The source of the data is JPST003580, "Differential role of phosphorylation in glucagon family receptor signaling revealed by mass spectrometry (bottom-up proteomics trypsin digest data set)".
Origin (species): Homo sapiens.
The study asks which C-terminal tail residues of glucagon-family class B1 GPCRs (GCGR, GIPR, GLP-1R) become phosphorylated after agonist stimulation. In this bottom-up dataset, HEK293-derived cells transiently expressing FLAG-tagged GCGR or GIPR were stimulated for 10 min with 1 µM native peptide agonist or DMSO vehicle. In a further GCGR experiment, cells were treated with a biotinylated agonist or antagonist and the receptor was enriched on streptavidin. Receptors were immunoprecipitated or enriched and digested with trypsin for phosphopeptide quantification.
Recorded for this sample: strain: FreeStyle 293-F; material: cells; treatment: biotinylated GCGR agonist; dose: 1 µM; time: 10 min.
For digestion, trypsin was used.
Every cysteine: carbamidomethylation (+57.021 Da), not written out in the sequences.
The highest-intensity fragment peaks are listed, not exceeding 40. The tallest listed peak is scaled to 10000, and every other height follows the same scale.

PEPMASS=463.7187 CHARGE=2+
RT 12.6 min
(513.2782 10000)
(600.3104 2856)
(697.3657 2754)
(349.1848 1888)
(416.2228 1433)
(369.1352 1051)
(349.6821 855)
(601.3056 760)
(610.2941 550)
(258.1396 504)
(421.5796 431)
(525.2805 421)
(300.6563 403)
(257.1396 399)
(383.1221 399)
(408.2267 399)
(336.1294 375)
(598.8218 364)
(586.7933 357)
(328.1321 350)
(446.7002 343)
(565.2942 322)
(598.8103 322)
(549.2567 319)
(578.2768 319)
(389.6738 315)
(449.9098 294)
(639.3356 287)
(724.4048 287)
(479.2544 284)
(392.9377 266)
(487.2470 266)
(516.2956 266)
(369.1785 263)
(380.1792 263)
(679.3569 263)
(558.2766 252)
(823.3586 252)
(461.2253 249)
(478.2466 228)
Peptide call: DNPSPGPSR, probability 99%
Mods: none | Molecular formula: C37H59N13O15 | Calculated mass: 925.4254 Da | Backbone bonds with an ion: 4 of 8 | Residues whose order the peaks leave open: D1-N2, G6-R9
Peaks accounted for:
(513.2782 10000) "y5"
(600.3104 2856) "y6"
(697.3657 2754) "y7"
(349.1848 1888) "y7++"
(416.2228 1433) "y4"
(369.1352 1051) "none"
(349.6821 855) "none"
(601.3056 760) "none"
(610.2941 550) "none"
(258.1396 504) "none"
(421.5796 431) "none"
(525.2805 421) "none"
(300.6563 403) "y6++"
(257.1396 399) "y5++"
(383.1221 399) "none"
(408.2267 399) "none"
(336.1294 375) "none"
(598.8218 364) "none"
(586.7933 357) "none"
(328.1321 350) "none"
(446.7002 343) "none"
(565.2942 322) "none"
(598.8103 322) "none"
(549.2567 319) "none"
(578.2768 319) "none"
(389.6738 315) "none"
(449.9098 294) "none"
(639.3356 287) "none"
(724.4048 287) "none"
(479.2544 284) "none"
(392.9377 266) "none"
(487.2470 266) "none"
(516.2956 266) "none"
(369.1785 263) "none"
(380.1792 263) "none"
(679.3569 263) "y7-H2O"
(558.2766 252) "none"
(823.3586 252) "none"
(461.2253 249) "none"
(478.2466 228) "none"